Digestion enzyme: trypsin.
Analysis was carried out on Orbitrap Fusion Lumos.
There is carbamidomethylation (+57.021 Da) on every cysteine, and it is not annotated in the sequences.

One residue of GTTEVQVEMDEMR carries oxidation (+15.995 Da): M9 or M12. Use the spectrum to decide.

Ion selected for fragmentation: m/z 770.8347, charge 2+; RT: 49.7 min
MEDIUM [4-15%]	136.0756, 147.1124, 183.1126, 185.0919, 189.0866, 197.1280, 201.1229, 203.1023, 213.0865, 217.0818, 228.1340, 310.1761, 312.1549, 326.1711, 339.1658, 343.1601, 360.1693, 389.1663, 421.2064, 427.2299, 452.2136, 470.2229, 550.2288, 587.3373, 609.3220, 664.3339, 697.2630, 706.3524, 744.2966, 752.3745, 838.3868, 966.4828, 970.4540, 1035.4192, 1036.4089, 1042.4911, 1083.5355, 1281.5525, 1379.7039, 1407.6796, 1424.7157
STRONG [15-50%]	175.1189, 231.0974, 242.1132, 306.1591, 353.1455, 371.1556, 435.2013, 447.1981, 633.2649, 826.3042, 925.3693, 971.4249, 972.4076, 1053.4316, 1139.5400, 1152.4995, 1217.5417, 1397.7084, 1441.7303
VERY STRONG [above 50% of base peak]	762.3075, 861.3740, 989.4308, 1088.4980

Checked against y2 at 306.1591, y3 at 435.2013 and y4 at 550.2288: M9 fits, no fit for M12. M9 is the site: GTTEVQVEM(ox)DEMR.

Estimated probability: 99%
Marked peaks:
175.1189: y1
306.1591: y2
435.2013: y3
550.2288: y4
697.2630: y5
826.3042: y6
925.3693: y7
1053.4316: y8
1152.4995: y9
1281.5525: y10
389.1663: b4
633.2649: y5-CH4SO
762.3075: y6-CH4SO
861.3740: y7-CH4SO
989.4308: y8-CH4SO
1035.4192: y8-H2O
1036.4089: y8-NH3
1088.4980: y9-CH4SO
1217.5417: y10-CH4SO
242.1132: b3-H2O
371.1556: b4-H2O
470.2229: b5-H2O